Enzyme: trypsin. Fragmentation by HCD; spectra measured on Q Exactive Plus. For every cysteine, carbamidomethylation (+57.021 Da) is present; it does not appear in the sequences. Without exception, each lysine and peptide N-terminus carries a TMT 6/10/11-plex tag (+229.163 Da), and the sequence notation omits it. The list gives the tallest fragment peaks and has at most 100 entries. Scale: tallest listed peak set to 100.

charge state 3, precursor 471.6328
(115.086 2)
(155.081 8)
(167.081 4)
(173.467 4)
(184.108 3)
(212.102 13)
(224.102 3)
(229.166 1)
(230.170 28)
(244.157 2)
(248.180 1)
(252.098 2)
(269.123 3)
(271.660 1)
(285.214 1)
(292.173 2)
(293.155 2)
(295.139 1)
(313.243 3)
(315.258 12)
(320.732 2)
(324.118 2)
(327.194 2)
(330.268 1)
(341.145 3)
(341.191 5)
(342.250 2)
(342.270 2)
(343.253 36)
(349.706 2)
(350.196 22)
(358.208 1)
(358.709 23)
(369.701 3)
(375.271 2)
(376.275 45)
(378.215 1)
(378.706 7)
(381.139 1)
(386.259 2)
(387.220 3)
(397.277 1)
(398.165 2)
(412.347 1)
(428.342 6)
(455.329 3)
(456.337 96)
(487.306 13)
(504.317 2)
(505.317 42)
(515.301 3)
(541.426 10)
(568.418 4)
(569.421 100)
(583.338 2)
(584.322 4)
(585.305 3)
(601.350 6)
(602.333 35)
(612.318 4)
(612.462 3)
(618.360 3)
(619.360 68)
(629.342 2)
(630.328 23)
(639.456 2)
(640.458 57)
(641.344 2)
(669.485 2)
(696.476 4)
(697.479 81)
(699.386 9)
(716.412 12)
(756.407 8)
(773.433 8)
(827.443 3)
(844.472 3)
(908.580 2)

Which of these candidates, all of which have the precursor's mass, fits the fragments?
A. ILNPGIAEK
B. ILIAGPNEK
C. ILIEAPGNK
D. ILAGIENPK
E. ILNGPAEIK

The answer is B. Matched b and y ions per candidate: 5 for A, 14 for B, 5 for C, 6 for D and 3 for E.

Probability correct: 99%
Ion assignments:
- 155.081: internal-GP
- 184.108: internal-PN-CO
- 212.102: internal-PN
- 230.170: tag ion
- 244.157: y2-H2O++
- 269.123: internal-GPN
- 315.258: a1
- 341.145: internal-PNE
- 343.253: b1
- 349.706: y4-H2O++
- 350.196: y4-NH3++
- 358.709: y4++
- 376.275: y1
- 378.215: y5-H2O++
- 378.706: y5-NH3++
- 387.220: y5++
- 398.165: internal-GPNE
- 428.342: a2
- 456.337: b2
- 487.306: y2-H2O
- 505.317: y2
- 541.426: a3
- 569.421: b3
- 601.350: y3-H2O
- 602.333: y3-NH3
- 612.462: a4
- 619.360: y3
- 640.458: b4
- 669.485: a5
- 697.479: b5
- 699.386: y4-NH3
- 716.412: y4
- 756.407: y5-NH3
- 773.433: y5
- 827.443: y6-NH3
- 844.472: y6
- 908.580: b7